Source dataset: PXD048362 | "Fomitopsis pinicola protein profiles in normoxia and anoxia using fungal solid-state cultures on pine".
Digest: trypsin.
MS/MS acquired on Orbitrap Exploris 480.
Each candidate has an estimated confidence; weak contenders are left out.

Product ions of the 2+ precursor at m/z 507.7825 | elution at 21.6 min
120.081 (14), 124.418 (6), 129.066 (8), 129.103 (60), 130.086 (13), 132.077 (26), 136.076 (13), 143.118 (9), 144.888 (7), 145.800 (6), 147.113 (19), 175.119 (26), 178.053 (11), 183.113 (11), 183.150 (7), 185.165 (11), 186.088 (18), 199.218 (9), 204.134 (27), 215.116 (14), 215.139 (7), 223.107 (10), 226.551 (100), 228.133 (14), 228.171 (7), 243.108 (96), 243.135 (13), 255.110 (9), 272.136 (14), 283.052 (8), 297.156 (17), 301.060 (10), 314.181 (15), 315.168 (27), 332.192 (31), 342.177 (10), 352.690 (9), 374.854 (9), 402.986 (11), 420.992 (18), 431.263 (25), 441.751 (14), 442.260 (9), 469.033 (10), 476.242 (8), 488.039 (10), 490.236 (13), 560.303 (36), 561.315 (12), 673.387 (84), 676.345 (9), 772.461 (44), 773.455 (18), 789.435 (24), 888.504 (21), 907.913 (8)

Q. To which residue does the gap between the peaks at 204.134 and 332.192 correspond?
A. The match is glutamine (Q): gap 128.058, residue mass 128.059.

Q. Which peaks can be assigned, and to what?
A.
| m/z | ion |
|---|---|
| 147.113 | y1 +K |
| 204.134 | y2 +G |
| 332.192 | y3 +Q |
| 431.263 | y4 +V |
| 560.303 | y5 +E |
| 673.387 | y6 +L |
| 772.461 | y7 +V |
| 243.108 | b3 +GGQ |
| 342.177 | b4 +V |
| 129.103 | y1-H2O |
| 130.086 | y1-NH3 |
| 314.181 | y3-H2O |
| 315.168 | y3-NH3 |
| 441.751 | y8-H2O^2 |
| 215.116 | a3 |
| 186.088 | int. GQ |
| 215.139 | int. LE-CO |
| 228.133 | int. QV |
| 243.135 | int. LE |

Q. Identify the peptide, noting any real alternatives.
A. GGQVLEVQGK - 99%

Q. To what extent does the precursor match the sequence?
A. The expected m/z is 507.7826, making the error -0.1 ppm.

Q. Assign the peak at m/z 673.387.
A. The peak at m/z 673.387 comes from y6, that is, the last 6 residues (LEVQGK), charge 1+.

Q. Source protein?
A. Vacuolar proton pump subunit B (DAEQUDRAFT_748631, A0A165TQL9, Daedalea quercina), residues 68 to 77 (other genes whose proteins hold it: 1).